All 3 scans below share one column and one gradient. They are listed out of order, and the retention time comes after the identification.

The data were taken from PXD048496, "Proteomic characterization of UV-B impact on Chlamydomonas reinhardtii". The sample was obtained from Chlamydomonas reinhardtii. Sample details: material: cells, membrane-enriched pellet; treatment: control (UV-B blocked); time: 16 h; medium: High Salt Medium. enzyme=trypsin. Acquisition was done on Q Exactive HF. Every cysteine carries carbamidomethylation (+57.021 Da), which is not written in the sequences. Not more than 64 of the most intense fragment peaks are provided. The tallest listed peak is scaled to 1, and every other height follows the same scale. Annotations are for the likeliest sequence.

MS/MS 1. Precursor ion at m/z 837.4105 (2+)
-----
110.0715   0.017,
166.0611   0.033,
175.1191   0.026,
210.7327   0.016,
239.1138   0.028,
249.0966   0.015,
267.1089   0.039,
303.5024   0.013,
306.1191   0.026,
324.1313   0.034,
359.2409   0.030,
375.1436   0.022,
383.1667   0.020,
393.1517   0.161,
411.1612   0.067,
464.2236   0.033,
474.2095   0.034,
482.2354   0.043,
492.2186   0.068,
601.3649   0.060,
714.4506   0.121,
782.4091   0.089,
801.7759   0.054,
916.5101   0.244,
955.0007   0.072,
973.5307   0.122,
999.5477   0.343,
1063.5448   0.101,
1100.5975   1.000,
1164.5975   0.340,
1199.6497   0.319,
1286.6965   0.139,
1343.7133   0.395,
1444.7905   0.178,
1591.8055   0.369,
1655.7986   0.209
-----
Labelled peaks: 175.1191 y1 +R; 359.2409 y3 +IA; 601.3649 y5 +IE; 714.4506 y6 +I; 916.5101 y8 +SD; 1063.5448 y9 +M(ox); 1164.5975 y10 +T; 166.0611 b1 +(fo)-H; 267.1089 b2 +T; 324.1313 b3 +G; 411.1612 b4 +S; 999.5477 y9-CH4SO; 1100.5975 y10-CH4SO; 1286.6965 y12-CH4SO; 1343.7133 y13-CH4SO; 249.0966 b2-H2O; 306.1191 b3-H2O; 393.1517 b4-H2O; 492.2186 b5-H2O; 239.1138 a2; 383.1667 a4; 110.0715 H immonium
Proposed sequence: (fo)-HTGSVTM(ox)SDIIEIAR
Posterior probability: 0.90
tR = 40.4 min

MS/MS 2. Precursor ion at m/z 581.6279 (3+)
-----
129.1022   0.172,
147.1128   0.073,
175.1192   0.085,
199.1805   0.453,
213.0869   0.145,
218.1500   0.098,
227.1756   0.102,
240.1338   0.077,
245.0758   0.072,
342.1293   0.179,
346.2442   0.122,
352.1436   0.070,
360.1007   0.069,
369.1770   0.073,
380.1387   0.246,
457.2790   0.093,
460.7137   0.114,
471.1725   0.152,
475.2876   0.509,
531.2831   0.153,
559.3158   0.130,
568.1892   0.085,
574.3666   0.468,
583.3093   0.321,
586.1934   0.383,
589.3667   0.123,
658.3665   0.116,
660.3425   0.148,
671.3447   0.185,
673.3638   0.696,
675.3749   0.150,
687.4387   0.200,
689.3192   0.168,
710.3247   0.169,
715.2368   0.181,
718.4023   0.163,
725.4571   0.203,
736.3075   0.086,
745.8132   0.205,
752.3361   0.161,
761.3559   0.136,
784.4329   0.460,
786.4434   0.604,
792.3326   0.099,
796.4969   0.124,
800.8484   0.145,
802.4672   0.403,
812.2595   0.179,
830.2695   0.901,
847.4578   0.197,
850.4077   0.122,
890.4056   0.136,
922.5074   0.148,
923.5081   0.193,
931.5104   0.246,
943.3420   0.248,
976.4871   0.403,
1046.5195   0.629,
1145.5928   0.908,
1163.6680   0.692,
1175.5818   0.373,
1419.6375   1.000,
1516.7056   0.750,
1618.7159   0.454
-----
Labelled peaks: 147.1128 y1 +K; 218.1500 y2 +A; 346.2442 y3 +K; 475.2876 y4 +E; 687.4387 y6 +LV; 802.4672 y7 +D; 931.5104 y8 +E; 1175.5818 y10 +ED; 1419.6375 y12 +DE; 710.3247 y12^2; 1516.7056 y13 +P; 227.1756 b2 +LI; 129.1022 y1-H2O; 457.2790 y4-H2O; 199.1805 a2; 342.1293 internal PDE; 471.1725 internal PDEE; 715.2368 internal PDEEDE
Proposed sequence: LIPDEEDEDLVEKAK
Posterior probability: 0.99
tR = 24.9 min

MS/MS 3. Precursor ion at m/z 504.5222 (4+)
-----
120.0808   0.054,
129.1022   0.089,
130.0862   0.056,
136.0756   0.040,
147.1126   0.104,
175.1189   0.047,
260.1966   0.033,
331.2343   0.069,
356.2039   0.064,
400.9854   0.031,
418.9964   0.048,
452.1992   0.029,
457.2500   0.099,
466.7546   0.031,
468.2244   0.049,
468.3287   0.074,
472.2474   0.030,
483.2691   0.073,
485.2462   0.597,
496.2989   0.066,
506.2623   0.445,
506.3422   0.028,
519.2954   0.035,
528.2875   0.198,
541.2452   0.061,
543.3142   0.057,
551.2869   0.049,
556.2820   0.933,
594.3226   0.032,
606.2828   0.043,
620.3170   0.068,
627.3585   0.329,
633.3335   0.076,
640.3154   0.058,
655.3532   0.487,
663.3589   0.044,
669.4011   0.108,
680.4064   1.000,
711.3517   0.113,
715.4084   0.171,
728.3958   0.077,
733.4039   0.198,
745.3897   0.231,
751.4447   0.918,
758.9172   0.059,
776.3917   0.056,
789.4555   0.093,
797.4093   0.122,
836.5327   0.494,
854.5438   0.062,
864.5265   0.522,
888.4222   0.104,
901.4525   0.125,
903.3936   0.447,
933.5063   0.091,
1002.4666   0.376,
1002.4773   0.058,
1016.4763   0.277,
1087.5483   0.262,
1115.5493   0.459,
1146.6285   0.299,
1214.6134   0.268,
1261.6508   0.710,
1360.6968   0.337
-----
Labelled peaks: 147.1126 y1 +K; 933.5063 y8; 1146.6285 y10 +GR; 1261.6508 y11 +N(deam); 620.3170 y17^3; 356.2039 b3 +RAQ; 485.2462 b4 +E; 556.2820 b5 +A; 655.3532 b6 +V; 129.1022 y1-H2O; 130.0862 y1-NH3; 468.2244 b4-NH3; 457.2500 a4; 528.2875 a5; 627.3585 a6; 120.0808 F immonium
Proposed sequence: RAQEAVVN(deam)GRPFSENLVK
Posterior probability: 0.95
tR = 21.7 min